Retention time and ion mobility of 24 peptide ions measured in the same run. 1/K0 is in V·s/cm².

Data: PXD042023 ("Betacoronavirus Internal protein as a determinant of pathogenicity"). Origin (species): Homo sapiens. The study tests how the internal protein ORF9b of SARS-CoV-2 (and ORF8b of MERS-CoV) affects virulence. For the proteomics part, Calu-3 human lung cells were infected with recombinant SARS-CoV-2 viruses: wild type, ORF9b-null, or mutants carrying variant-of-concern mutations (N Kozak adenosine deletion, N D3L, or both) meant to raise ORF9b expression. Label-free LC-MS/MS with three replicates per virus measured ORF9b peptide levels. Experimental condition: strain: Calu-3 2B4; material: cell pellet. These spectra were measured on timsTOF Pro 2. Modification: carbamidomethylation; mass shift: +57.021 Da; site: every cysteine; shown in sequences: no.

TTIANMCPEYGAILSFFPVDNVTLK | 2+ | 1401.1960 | 56.4 min | 1.417
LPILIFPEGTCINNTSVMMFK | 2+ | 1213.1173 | 54.1 min | 1.333
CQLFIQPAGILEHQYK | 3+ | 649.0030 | 41.4 min | 0.967
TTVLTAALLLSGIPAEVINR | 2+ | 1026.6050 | 56.8 min | 1.214
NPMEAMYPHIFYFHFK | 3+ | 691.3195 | 45.5 min | 0.937
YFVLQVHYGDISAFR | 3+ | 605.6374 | 44.2 min | 0.853
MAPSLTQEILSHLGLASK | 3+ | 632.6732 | 50.6 min | 0.914
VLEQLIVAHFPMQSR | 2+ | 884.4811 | 43.2 min | 1.195
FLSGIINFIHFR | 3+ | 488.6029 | 49.9 min | 0.833
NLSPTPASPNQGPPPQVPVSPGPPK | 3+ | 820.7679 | 34.2 min | 0.920
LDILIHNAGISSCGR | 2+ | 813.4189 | 33.3 min | 1.104
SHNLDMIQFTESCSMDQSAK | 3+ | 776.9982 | 36.4 min | 0.949
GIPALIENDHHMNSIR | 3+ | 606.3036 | 29.5 min | 0.864
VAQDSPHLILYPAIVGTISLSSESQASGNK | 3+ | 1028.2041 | 48.8 min | 1.273
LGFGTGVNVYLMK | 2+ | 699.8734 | 43.9 min | 1.022
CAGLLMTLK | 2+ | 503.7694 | 36.1 min | 0.833
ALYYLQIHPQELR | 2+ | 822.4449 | 38.2 min | 1.126
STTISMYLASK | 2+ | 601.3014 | 32.4 min | 0.905
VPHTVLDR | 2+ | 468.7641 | 34.4 min | 0.829
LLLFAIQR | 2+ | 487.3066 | 43.2 min | 0.853
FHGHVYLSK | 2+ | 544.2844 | 10.9 min | 0.860
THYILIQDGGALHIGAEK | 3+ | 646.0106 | 34.7 min | 0.927
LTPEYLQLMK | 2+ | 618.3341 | 40.0 min | 0.930
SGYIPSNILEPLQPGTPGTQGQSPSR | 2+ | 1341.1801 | 44.8 min | 1.335